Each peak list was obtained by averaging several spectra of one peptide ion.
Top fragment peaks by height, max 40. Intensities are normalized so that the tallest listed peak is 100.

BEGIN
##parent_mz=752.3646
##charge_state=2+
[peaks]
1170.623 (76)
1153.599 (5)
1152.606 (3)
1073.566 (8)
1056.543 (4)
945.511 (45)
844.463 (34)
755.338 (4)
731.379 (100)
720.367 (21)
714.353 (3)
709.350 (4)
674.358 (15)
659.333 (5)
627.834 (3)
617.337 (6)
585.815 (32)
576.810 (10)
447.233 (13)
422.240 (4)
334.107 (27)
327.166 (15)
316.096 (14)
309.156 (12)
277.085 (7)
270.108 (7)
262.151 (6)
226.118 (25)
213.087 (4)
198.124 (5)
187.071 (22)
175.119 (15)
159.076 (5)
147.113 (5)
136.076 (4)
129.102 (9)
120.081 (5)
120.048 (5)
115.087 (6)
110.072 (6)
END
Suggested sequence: GEM(+15.99)PQTIGGGIGQSR
Conf.: very high
PTMs: oxidation on M3; Chemical formula: C60H102N20O23S; Monoisotopic mass: 1502.7147 Da; Share of listed intensity explained: 92%; Species: Escherichia coli
Annotated peaks: 159.076 [a2], 175.119 [y1], 187.071 [b2], 198.124 [int(PQ-CO)], 226.118 [int(PQ)], 262.151 [y2], 270.108 [b3-CH4SO], 277.085 [int(EM(+15.99))], 309.156 [int(PQT-H2O)], 316.096 [b3-H2O], 327.166 [int(PQT)], 334.107 [b3], 447.233 [y4], 576.810 [y12-H2O^2+], 585.815 [y12^2+], 617.337 [y6], 659.333 [y13^2+], 674.358 [y7], 709.350 [b7-CH4SO], 714.353 [y8-NH3], 720.367 [p-CH4SO^2+], 731.379 [y8], 755.338 [b7-H2O], 844.463 [y9], 945.511 [y10], 1056.543 [y11-NH3], 1073.566 [y11], 1152.606 [y12-H2O], 1153.599 [y12-NH3], 1170.623 [y12]

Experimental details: The analysed material came from Escherichia coli. Precursor fragmentation: HCD.